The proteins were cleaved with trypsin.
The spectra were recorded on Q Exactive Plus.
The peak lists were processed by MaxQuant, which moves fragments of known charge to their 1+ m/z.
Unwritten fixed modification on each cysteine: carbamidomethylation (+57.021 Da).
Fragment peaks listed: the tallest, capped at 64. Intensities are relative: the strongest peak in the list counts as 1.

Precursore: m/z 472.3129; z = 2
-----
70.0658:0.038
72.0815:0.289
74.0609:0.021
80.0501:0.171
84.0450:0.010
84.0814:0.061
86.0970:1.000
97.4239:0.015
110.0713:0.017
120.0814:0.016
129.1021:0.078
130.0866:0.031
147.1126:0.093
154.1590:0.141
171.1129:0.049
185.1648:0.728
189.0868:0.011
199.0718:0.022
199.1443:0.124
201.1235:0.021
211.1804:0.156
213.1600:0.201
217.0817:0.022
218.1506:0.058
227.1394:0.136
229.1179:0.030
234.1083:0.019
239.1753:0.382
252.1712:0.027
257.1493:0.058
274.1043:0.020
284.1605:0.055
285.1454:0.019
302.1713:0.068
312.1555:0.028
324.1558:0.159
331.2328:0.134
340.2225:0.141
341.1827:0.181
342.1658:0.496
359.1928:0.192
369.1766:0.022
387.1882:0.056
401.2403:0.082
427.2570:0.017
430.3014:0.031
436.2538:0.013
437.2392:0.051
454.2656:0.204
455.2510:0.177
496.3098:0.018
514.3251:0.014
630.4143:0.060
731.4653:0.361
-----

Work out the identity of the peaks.
147.11 y1, 218.15 y2, 331.23 y3, 430.30 y4, 630.41 y6, 731.47 y7, 213.16 b2, 401.24 b4, 514.33 b5, 129.10 y1-18, 130.09 y1-17, 201.12 y2-17, 496.31 b5-18, 185.16 a2, 189.09 internal TS, 284.16 internal TSL-18, 302.17 internal TSL, 72.08 Imm-V, 74.06 Imm-T, 84.08 Imm-K-17, 86.10 Imm-L/I

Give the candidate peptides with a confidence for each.
LVTSLVLAK, probability 99%

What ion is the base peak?
That peak, m/z 86.0970, is Imm-L/I: the immonium ion of leucine or isoleucine.

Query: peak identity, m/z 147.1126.
m/z: 147.1126 | Ion: y1 | Description: the last residue (K), charge 1+